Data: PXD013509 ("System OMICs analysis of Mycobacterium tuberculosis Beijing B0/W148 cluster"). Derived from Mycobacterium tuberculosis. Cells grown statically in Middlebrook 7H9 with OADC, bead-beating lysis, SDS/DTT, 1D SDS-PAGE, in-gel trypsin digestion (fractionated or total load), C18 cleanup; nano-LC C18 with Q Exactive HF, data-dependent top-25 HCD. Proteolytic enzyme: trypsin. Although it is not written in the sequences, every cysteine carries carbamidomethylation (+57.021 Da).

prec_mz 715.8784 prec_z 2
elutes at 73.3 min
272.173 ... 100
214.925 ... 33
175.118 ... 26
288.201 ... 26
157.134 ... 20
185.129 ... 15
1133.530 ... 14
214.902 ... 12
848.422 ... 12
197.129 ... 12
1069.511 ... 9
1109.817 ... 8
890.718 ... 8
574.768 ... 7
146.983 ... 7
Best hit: ALLDAVDSAATDIR
Posterior probability: 0.90
Next best: none
Modified residues: none | Chemical formula: C60H103N17O23 | Theoretical neutral mass: 1429.7413 Da | Mass error: +0.7 ppm | Matched intensity: 36% | Bond coverage: 5 of 13 | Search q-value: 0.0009 | Organism: Mycobacterium tuberculosis | Order not shown by the fragments: A1-L2, D4-V6, D7-D12
Fragment annotation: y1 175.12 | y2 288.20 | y8 848.42 | y11 1133.53 | b2 185.13 | a2 157.13